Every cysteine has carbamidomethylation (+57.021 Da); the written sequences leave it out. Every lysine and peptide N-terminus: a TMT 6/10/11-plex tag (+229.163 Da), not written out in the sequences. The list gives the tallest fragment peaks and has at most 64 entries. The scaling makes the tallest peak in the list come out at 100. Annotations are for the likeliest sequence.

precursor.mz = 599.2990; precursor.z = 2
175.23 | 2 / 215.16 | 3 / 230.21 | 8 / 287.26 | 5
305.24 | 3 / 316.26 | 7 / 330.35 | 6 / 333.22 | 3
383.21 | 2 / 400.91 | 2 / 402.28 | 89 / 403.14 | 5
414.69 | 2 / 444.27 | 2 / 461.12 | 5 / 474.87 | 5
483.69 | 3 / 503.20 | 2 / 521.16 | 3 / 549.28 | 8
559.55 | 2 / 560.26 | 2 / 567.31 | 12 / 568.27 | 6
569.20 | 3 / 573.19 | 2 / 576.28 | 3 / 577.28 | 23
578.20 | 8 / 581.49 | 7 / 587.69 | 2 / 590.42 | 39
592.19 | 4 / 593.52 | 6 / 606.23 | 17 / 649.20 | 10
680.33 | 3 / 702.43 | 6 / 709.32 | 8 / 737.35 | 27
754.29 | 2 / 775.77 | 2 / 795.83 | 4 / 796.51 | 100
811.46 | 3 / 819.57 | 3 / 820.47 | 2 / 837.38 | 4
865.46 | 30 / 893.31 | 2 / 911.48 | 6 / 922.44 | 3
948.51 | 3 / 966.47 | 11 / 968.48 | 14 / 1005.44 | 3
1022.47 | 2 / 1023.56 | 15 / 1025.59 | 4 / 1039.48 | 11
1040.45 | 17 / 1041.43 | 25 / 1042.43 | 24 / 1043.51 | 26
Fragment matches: 175.23 y1 | 333.22 y3 | 649.20 y6 | 796.51 y7 | 911.48 y8 | 287.26 b1 | 402.28 b2 | 549.28 b3 | 606.23 b4 | 737.35 b5 | 865.46 b6 | 966.47 b7 | 1023.56 b8 | 215.16 y2-17 | 444.27 y4-17 | 948.51 b7-18 | 1005.44 b8-18 | 709.32 a5 | 837.38 a6 | 590.42 parent-18^2 | 403.14 b2 13C
Proposed sequence: GDFGMQTGR
ID confidence: near certain, 99%
Monoisotopic mass: 1196.5811 Da
Mass error: +2.0 ppm
Cleavages seen: 8 of 8
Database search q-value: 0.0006
Species: Paratrimastix pyriformis
Neutral mass: 1196.583 Da

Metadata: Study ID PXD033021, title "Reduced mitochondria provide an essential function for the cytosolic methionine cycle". The sample originates from Paratrimastix pyriformis. Experimental condition: material: cells; tmt channels: differential centrifugation subcellular fractions (LOPIT). Cleaved with trypsin. Which instrument and fragmentation? Orbitrap Fusion and CID. Fragment tolerance: 0.5 m/z.